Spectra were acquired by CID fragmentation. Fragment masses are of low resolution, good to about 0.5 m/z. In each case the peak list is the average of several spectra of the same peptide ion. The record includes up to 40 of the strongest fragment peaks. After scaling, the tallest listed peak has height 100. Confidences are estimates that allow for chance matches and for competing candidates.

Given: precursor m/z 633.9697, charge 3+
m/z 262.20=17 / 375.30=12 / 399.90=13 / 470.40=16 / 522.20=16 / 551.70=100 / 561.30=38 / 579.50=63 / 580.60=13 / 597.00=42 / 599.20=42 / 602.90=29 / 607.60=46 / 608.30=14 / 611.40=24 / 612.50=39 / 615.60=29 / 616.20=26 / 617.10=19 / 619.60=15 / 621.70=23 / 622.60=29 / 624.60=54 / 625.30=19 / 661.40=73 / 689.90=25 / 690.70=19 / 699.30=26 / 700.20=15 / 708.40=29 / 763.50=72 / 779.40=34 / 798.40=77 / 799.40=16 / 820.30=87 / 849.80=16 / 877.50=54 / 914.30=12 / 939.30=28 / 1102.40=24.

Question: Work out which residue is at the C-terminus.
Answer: That is lysine (K).

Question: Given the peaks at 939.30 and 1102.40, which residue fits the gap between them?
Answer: For a gap of 163.10, the match is tyrosine (Y), with residue mass 163.06.

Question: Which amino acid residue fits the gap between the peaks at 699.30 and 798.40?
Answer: The step is 99.10; valine (V) has residue mass 99.07 and matches it.

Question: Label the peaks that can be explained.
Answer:
mz,ion
262.20,y2 +DK
375.30,y3 +I
522.20,y4 +F
579.50,y5 +G
779.40,y7 +AE
939.30,y8 +C(cam)
470.40,y8 2+
1102.40,y9 +Y
551.70,y9 2+
699.30,b6
798.40,b7 +V
399.90,b7 2+
561.30,b9 2+ +YC(cam)
597.00,b10 2+ +A
661.40,b11 2+ +E
689.90,b12 2+ +G
763.50,b13 2+ +F
820.30,b14 2+ +I
877.50,b15 2+ +D
708.40,y6 or y12 2+
580.60,y5 M+1
700.20,b6 M+1
799.40,b7 M+1

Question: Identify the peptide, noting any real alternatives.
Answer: HYALDVVYC(cam)AEGFIDK (confident, 99%)

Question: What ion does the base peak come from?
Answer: Ion: y9 2+. m/z: 551.70. Corresponds to the last 9 residues (YCAEGFIDK), charge 2+.